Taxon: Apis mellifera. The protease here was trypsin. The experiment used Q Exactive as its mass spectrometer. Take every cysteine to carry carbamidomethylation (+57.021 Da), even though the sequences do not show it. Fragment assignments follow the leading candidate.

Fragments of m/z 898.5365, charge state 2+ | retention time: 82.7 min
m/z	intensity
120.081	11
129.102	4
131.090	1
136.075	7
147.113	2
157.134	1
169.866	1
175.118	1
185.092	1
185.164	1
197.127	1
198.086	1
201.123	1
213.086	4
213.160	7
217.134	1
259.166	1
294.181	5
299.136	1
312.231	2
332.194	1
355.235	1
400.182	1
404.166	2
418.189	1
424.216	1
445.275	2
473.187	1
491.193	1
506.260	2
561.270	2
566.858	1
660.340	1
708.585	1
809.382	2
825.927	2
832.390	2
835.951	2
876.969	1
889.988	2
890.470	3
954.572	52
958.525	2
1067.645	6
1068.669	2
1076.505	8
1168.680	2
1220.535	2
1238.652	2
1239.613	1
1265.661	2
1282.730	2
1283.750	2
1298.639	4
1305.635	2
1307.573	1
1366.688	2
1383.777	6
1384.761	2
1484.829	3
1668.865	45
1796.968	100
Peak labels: 175.118 [y1]; 185.164 [a2]; 213.160 [b2]; 312.231 [b3]; 418.189 [int. TTNT]; 954.572 [y9]; 1067.645 [y10]; 1168.680 [b12]; 1282.730 [y12]; 1383.777 [y13]; 1484.829 [y14]
Leading candidate: VLVTTNTIPSAAINLLR (near certain)
Modified residues: none
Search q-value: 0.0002
Source protein: Glyoxylate reductase/hydroxypyruvate reductase (LOC410042, A0A7M7TF09)
Position in protein: 25-41
Protein's organism: Apis mellifera
Neutral mass: 1795.058 Da
Residues the ladder does not order: V1-L2, N6-T7, P9-A12, I13-L16